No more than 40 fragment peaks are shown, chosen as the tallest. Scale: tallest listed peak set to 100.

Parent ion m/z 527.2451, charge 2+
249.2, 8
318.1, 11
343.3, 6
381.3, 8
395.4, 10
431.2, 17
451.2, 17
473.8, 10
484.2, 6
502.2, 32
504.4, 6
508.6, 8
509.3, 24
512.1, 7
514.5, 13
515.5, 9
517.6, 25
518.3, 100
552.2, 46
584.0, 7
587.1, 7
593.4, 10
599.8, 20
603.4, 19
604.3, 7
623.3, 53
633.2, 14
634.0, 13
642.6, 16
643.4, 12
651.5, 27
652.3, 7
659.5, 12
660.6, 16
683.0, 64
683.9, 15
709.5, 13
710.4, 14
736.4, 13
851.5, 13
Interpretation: DSDLATFER - 0.99
Chemical formula: C44H68N12O18
Explained intensity: 42%
Backbone bonds with an ion: 5 of 8
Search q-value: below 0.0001
Precursor neutral mass: 1052.476 Da
Stretches of unproven order: D1-S2, F7-R9
Peak labels:
249.2, 8 <n/a>
318.1, 11 <b3>
343.3, 6 <n/a>
381.3, 8 <n/a>
395.4, 10 <n/a>
431.2, 17 <b4>
451.2, 17 <y3>
473.8, 10 <n/a>
484.2, 6 <b5-H2O>
502.2, 32 <b5>
504.4, 6 <n/a>
508.6, 8 <n/a>
509.3, 24 <n/a>
512.1, 7 <n/a>
514.5, 13 <n/a>
515.5, 9 <n/a>
517.6, 25 <n/a>
518.3, 100 <prec-H2O²⁺>
552.2, 46 <y4>
584.0, 7 <n/a>
587.1, 7 <n/a>
593.4, 10 <n/a>
599.8, 20 <n/a>
603.4, 19 <n/a>
604.3, 7 <n/a>
623.3, 53 <y5>
633.2, 14 <n/a>
634.0, 13 <n/a>
642.6, 16 <n/a>
643.4, 12 <n/a>
651.5, 27 <n/a>
652.3, 7 <n/a>
659.5, 12 <n/a>
660.6, 16 <n/a>
683.0, 64 <n/a>
683.9, 15 <n/a>
709.5, 13 <n/a>
710.4, 14 <n/a>
736.4, 13 <y6>
851.5, 13 <y7>

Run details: The biological material was derived from Magallana gigas. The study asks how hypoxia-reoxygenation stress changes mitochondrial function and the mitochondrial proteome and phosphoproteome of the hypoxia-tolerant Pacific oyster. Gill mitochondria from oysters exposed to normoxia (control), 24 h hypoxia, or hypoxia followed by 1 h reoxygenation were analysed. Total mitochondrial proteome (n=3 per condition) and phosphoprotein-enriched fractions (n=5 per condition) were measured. Experimental condition: material: gill mitochondria; extract: phosphoprotein-enriched mitochondrial proteins. The digest was prepared with trypsin. Fragment masses are of low resolution, good to about 0.5 m/z.